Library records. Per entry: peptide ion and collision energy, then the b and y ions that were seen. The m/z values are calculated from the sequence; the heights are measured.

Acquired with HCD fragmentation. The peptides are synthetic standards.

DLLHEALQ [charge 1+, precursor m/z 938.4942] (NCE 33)
147.0764  13 "y1"
229.1183  12 "b2"
260.1605  5 "y2"
331.1976  1 "y3"
342.2024  4 "b3"
460.2402  3 "y4"
479.2613  74 "b4"
597.2991  35 "y5"
608.3038  100 "b5"
679.3409  98 "b6"
710.3832  5 "y6"
792.4250  25 "b7"
823.4672  1 "y7"

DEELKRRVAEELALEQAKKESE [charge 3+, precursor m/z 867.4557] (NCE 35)
148.0604  22 "y1"
235.0925  13 "y2"
245.0768  13 "b2"
374.1194  13 "b3"
464.2540  9 "b7 2+"
487.2035  4 "b4"
492.2300  83 "y4"
549.3067  9 "b9 2+"
613.8280  17 "b10 2+"
620.3250  17 "y5"
678.3493  39 "b11 2+"
691.3621  9 "y6"
734.8914  13 "b12 2+"
770.4099  52 "b13 2+"
771.3995  9 "b6"
826.9520  43 "b14 2+"
891.4733  100 "b15 2+"
955.5025  74 "b16 2+"
991.0211  87 "b17 2+"
1055.0686  96 "b18 2+"
1119.1161  9 "b19 2+"

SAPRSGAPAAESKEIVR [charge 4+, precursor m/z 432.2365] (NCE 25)
159.0764  8 "b2"
366.2242  4 "y6 2+"
367.2084  12 "y10 3+"
466.2640  3 "y8 2+"
501.7826  3 "y9 2+"
516.3140  2 "y4"
523.2899  100 "y15 3+"
546.9689  3 "y16 3+"
550.3090  9 "y10 2+"
627.3209  4 "b7"

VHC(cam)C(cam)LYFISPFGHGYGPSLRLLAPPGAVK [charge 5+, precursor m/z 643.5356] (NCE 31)
147.1128  27 "y1"
159.1128  1 "y3 2+"
237.1346  11 "b2"
246.1812  12 "y2"
279.1016  3 "b4 2+"
284.6763  2 "y6 2+"
317.2183  2 "y3"
335.6436  8 "b5 2+"
374.2398  2 "y4"
397.1653  10 "b3"
417.1753  4 "b6 2+"
471.2926  4 "y5"
490.7095  3 "b7 2+"
557.1959  31 "b4"
568.3453  21 "y6"
578.3334  14 "y17 3+"
590.7675  2 "b9 2+"
597.3406  9 "y18 3+"
646.3634  15 "y19 3+"
659.9139  6 "y13 2+"
670.2800  60 "b5"
678.7143  87 "y20 3+"
688.4246  14 "y14 2+"
707.7250  100 "y21 3+"
745.4197  25 "y22 3+"
769.9563  9 "y15 2+"
794.4424  27 "y23 3+"
798.4670  44 "y16 2+"
833.3433  46 "b6"
848.7969  4 "y24 3+"
866.9965  18 "y17 2+"
886.4916  2 "y25 3+"
895.5072  27 "y18 2+"
969.0414  11 "y19 2+"
980.4117  30 "b7"
1017.5678  18 "y20 2+"
1061.0839  9 "y21 2+"

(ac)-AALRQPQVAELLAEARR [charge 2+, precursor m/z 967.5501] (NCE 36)
175.1190  100 "y1"
185.0921  10 "b2"
298.1761  13 "b3"
331.2201  1 "y2"
402.2572  13 "y3"
453.7614  5 "b8 2+"
454.2773  30 "b4"
489.2800  5 "b9 2+"
553.8013  4 "b10 2+"
582.3358  14 "b5"
610.3433  5 "b11 2+"
676.8859  5 "y12 2+"
807.4471  4 "b7"
828.5050  4 "y7"
880.4943  28 "b16 2+"
906.5156  6 "b8"
977.5527  4 "b9"
1106.5953  19 "b10"
1219.6793  5 "b11"
1332.7634  5 "b12"
1352.7645  6 "y12"
1403.8005  5 "b13"
1480.8230  3 "y13"
1532.8431  12 "b14"
1603.8802  3 "b15"
1759.9813  6 "b16"

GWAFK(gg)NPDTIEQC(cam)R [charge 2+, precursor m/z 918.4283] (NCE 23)
175.1190  5 "y1"
244.1080  7 "b2"
315.1452  19 "b3"
335.1496  6 "y2"
462.2136  7 "b4"
463.2082  11 "y3"
592.2508  23 "y4"
687.8251  18 "y10 2+"
704.3514  39 "b5"
705.3348  15 "y5"
761.3594  36 "y11 2+"
796.8779  42 "y12 2+"
806.3825  13 "y6"
818.3944  44 "b6"
889.9176  8 "y13 2+"
921.4095  4 "y7"
1018.4622  100 "y8"
1030.4741  7 "b8"
1131.5217  4 "b9"
1132.5051  69 "y9"
1244.6058  11 "b10"
1373.6484  4 "b11"
1374.6431  17 "y10"
1521.7114  5 "y11"

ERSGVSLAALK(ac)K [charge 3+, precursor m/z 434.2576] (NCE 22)
147.1128  6 "y1"
251.1734  10 "y4 2+"
286.6920  16 "y5 2+"
308.6561  7 "b6 2+"
317.2183  16 "y2"
343.2340  7 "y6 2+"
365.1981  18 "b7 2+"
400.7167  19 "b8 2+"
430.2045  7 "b4"
430.3024  41 "y3"
436.2352  6 "b9 2+"
501.3395  84 "y4"
529.2729  23 "b5"
572.3766  100 "y5"
616.3049  60 "b6"
685.4607  13 "y6"
729.3890  52 "b7"
772.4927  3 "y7"
800.4261  11 "b8"
871.4632  2 "b9"

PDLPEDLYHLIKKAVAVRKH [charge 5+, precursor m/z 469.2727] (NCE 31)
156.0768  100 "y1"
213.0870  32 "b2"
326.1711  25 "b3"
355.2270  4 "y6 2+"
390.7456  5 "y7 2+"
423.2238  13 "b4"
454.7931  9 "y8 2+"
467.3051  34 "y12 3+"
518.8405  7 "y9 2+"
521.6596  30 "y13 3+"
552.2664  10 "b5"
559.3542  10 "y14 3+"
575.3826  7 "y10 2+"
597.6966  15 "y15 3+"
610.3784  19 "y5"
631.9246  20 "y11 2+"
635.0278  7 "b17 3+"
640.7108  4 "y16 3+"
667.2933  16 "b6"
673.0617  17 "y17 3+"
700.4540  7 "y12 2+"
709.4468  10 "y6"
780.4839  12 "y7"
781.9857  5 "y13 2+"

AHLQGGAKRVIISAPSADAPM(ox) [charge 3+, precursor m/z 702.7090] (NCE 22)
166.0532  2 "y1"
209.1033  2 "b2"
263.1060  100 "y2"
322.1874  1 "b3"
334.1431  6 "y3"
701.9175  4 "b14 2+"
829.4785  2 "b17 2+"
886.9919  10 "b18 2+"
922.5105  82 "b19 2+"

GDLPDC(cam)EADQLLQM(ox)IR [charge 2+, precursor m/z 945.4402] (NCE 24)
175.1190  8 "y1"
286.1397  4 "b3"
288.2030  4 "y2"
383.1925  1 "b4"
435.2384  10 "y3"
563.2970  18 "y4"
658.2501  2 "b6"
676.3810  15 "y5"
696.8342  4 "y11 2+"
787.2927  2 "b7"
789.4651  8 "y6"
802.8740  100 "y13 2+"
858.3298  3 "b8"
859.4160  19 "y14 2+"
917.5237  8 "y7"
973.3568  2 "b9"
1032.5507  10 "y8"
1101.4153  3 "b10"
1103.5878  12 "y9"
1214.4994  5 "b11"
1232.6304  6 "y10"
1327.5835  4 "b12"
1392.6610  4 "y11"
1455.6421  2 "b13"
1507.6880  4 "y12"
1602.6775  1 "b14"
1604.7407  5 "y13"
1715.7615  2 "b15"

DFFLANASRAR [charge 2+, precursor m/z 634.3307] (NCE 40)
175.1190  100 "y1"
246.1561  9 "y2"
263.1026  94 "b2"
373.2068  5 "y7 2+"
410.1711  44 "b3"
429.7488  14 "y8 2+"
503.2831  9 "y9 2+"
523.2551  5 "b4"
547.2749  5 "b10 2+"
560.3263  6 "y5"
576.8173  25 "y10 2+"
674.3693  12 "y6"
745.4064  25 "y7"
858.4904  12 "y8"

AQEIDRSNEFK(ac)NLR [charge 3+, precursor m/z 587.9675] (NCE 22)
200.1030  18 "b2"
329.1456  5 "b3"
360.2136  1 "y5 2+"
402.2459  1 "y3"
522.2413  3 "b9 2+"
572.3515  3 "y4"
603.3229  1 "y9 2+"
660.8364  10 "y10 2+"
717.3784  24 "y11 2+"
719.4199  3 "y5"
781.8997  100 "y12 2+"
1043.4752  1 "b9"